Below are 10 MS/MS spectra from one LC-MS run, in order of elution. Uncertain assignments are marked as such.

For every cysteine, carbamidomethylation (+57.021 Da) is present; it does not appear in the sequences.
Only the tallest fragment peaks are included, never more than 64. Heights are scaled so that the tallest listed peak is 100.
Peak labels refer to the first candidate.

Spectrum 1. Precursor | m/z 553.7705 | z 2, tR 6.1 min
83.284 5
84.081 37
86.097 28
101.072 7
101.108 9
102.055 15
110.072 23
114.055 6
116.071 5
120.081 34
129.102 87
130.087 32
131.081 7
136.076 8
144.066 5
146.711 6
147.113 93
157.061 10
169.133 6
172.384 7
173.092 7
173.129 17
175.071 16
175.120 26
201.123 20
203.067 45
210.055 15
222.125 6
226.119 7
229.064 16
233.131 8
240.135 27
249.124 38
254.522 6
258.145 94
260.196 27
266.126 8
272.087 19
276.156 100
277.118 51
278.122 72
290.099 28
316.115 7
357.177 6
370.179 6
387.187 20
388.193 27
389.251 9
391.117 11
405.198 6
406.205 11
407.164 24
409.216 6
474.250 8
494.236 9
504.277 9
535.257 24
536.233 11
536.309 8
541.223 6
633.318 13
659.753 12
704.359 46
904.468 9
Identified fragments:
- y1, 147.11
- y3, 389.25
- y4, 504.28
- y5, 633.32
- y6, 704.36
- y8, 904.47
- b2, 203.07
- b3, 290.10
- y1-H2O, 129.10
- y1-NH3, 130.09
- b3-H2O, 272.09
- a2, 175.07
- internal AED, 316.12
- internal DSLA, 387.19
- Imm-K-NH3, 84.08
- Imm-L/I, 86.10
- Imm-K, 101.11
- Imm-E, 102.06
Call: SDSLAEDNKK (prob. 0.98)
Modifications: none; Elemental formula: C44H75N13O20; Calculated mass: 1105.5251 Da; Explained intensity: 38%; Bond coverage: 7 of 9; Species: Caenorhabditis elegans

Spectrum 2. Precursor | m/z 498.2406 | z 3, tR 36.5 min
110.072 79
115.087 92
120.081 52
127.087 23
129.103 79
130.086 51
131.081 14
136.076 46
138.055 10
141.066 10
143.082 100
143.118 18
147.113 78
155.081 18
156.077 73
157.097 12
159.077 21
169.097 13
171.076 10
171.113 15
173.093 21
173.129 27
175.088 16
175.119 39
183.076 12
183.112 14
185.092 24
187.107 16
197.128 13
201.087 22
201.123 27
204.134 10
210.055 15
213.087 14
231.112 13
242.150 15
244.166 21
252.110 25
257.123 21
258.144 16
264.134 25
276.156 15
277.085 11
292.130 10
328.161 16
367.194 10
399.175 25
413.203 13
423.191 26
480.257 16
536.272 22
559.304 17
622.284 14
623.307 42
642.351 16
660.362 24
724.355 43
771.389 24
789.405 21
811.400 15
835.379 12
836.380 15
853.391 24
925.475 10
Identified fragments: no ion series assigned
Call: no reliable match

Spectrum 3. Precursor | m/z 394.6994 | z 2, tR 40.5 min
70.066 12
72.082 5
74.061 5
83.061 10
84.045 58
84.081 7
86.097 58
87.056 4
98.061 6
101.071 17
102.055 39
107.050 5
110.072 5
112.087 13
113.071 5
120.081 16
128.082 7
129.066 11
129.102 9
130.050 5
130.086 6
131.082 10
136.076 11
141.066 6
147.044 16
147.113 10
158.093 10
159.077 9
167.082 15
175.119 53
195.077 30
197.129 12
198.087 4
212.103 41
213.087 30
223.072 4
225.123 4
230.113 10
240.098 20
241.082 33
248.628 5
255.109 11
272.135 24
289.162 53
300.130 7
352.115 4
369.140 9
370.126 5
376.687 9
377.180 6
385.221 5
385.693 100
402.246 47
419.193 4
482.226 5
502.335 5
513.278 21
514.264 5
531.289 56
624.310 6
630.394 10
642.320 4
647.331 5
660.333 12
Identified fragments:
- y1, 175.12
- y4, 402.25
- y5, 531.29
- y6, 660.33
- y1-NH3, 158.09
- y4-NH3, 385.22
- y5-H2O, 513.28
- y5-NH3, 514.26
- y6-H2O, 642.32
- b2-H2O, 240.10
- b2-NH3, 241.08
- b3-H2O, 369.14
- b3-NH3, 370.13
- a1, 101.07
- a2, 230.11
- precursor-H2O++, 385.69
- Imm-V, 72.08
- Imm-E-H2O, 84.05
- Imm-E, 102.06
- Imm-R-NH3, 112.09
Call: QEEAGVR (prob. 0.85)
Modifications: none; Elemental formula: C31H53N11O13; Calculated mass: 787.3824 Da; Explained intensity: 50%; Bond coverage: 4 of 6

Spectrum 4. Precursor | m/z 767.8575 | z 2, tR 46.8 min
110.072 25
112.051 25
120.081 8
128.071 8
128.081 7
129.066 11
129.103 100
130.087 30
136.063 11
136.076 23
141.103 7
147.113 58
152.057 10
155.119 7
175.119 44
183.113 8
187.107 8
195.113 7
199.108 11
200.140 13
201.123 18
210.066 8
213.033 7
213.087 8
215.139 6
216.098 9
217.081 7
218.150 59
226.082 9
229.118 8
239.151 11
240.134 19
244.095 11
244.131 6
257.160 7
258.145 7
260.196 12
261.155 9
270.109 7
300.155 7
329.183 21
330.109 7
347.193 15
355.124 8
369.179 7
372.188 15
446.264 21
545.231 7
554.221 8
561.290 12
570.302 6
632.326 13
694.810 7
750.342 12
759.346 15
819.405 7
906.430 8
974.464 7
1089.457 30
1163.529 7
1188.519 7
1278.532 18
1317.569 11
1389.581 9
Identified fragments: no ion series assigned
Call: unidentified

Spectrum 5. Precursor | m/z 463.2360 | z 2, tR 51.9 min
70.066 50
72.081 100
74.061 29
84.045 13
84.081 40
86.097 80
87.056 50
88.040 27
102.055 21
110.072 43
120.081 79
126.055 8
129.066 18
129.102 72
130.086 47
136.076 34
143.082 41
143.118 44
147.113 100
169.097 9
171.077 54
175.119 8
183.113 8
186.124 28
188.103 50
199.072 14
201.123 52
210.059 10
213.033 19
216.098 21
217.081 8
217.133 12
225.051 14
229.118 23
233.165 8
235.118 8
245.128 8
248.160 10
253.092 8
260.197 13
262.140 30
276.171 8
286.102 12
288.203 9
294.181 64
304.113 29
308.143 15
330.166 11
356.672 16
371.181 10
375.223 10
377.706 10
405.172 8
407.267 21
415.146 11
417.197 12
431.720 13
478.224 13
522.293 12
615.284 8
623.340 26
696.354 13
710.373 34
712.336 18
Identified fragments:
- y1, 147.11
- y2, 294.18
- y3, 407.27
- y4, 522.29
- y5, 623.34
- y6, 710.37
- b2, 216.10
- y1-H2O, 129.10
- y1-NH3, 130.09
- y2-H2O, 276.17
- b2-NH3, 199.07
- b3-NH3, 286.10
- a1, 87.06
- a2, 188.10
- internal STD, 304.11
- internal TDL, 330.17
- internal STDL, 417.20
- Imm-T, 74.06
- Imm-K-NH3, 84.08
- Imm-L/I, 86.10
- Imm-D, 88.04
- Imm-F, 120.08
Call: NTSTDLFK (prob. 0.90)
Modifications: none; Elemental formula: C40H64N10O15; Calculated mass: 924.4553 Da; Explained intensity: 50%; Bond coverage: 6 of 7; Species: Caenorhabditis elegans

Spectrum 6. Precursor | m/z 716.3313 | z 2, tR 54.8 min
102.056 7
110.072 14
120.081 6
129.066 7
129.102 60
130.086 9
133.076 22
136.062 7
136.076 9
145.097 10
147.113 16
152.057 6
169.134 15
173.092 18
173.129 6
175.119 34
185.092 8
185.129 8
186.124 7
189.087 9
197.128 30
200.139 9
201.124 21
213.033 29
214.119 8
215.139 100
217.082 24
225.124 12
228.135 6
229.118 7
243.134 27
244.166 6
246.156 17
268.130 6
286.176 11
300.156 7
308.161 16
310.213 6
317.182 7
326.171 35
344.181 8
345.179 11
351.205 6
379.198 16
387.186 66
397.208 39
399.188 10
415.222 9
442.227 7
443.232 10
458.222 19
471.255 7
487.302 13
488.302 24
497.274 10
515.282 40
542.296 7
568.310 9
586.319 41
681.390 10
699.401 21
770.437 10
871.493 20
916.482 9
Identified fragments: no ion series assigned
Call: no reliable match

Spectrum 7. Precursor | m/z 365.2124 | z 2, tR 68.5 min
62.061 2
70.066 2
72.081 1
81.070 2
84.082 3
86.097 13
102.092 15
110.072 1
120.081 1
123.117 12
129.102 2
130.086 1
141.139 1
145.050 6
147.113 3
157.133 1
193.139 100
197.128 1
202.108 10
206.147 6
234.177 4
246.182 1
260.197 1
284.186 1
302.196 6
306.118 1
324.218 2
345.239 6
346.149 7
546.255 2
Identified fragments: no ion series assigned
Call: no peptide assigned

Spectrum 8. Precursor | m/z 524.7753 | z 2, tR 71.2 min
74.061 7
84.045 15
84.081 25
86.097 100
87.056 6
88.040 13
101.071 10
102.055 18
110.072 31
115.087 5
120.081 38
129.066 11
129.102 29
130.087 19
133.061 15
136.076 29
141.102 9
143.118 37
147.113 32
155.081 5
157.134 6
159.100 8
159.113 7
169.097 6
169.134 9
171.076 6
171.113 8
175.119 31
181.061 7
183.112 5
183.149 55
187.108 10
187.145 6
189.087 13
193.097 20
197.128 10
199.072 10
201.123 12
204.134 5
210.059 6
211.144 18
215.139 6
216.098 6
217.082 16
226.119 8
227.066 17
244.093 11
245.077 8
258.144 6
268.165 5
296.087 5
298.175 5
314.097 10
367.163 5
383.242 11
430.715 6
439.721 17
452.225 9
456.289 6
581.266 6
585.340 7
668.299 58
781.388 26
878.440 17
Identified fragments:
- y1, 175.12
- y3, 452.23
- y4, 581.27
- y5, 668.30
- y6, 781.39
- y7, 878.44
- y7++, 439.72
- b2, 171.11
- b3, 268.17
- y7-H2O++, 430.72
- a2, 143.12
- internal PLS, 298.18
- Imm-E-H2O, 84.05
- Imm-L/I, 86.10
- Imm-N, 87.06
- Imm-E, 102.06
- Imm-Y, 136.08
Call: GLPLSEYNR (prob. 0.90)
Modifications: none; Elemental formula: C46H73N13O15; Calculated mass: 1047.5349 Da; Explained intensity: 40%; Bond coverage: 6 of 8; Species: Caenorhabditis elegans

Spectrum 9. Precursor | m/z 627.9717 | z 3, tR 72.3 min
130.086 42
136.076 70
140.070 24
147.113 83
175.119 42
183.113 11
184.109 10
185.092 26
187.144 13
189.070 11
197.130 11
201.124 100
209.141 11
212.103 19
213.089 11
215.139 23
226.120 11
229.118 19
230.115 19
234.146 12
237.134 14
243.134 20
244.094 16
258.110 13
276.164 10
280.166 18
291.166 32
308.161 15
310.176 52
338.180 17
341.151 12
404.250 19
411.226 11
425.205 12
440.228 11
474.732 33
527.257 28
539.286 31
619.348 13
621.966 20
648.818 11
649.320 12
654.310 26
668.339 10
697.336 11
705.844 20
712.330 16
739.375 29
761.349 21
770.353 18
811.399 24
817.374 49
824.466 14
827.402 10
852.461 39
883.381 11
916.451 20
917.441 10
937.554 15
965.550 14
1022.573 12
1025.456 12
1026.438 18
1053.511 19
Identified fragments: no ion series assigned
Call: no reliable match

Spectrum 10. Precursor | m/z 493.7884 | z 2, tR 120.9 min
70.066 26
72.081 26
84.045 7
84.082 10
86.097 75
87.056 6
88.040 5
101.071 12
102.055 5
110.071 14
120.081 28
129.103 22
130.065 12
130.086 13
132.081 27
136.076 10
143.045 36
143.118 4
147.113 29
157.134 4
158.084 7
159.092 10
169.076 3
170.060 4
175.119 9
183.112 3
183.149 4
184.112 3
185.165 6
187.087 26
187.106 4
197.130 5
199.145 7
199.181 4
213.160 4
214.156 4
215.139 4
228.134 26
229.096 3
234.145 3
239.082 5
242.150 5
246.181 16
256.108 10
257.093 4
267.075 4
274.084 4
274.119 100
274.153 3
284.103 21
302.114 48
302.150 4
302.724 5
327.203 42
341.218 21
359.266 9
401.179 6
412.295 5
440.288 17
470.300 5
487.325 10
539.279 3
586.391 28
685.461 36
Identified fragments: no ion series assigned
Call: unknown

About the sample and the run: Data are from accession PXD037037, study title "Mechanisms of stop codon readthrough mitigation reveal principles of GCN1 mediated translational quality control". Organisms in this study: Caenorhabditis elegans and Homo sapiens. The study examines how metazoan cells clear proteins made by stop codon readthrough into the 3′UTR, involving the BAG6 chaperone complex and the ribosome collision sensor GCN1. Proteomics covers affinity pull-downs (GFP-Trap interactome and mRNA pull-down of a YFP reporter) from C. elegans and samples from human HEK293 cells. Cleavage enzyme: trypsin. Recorded with HCD fragmentation (instrument: Q Exactive HF).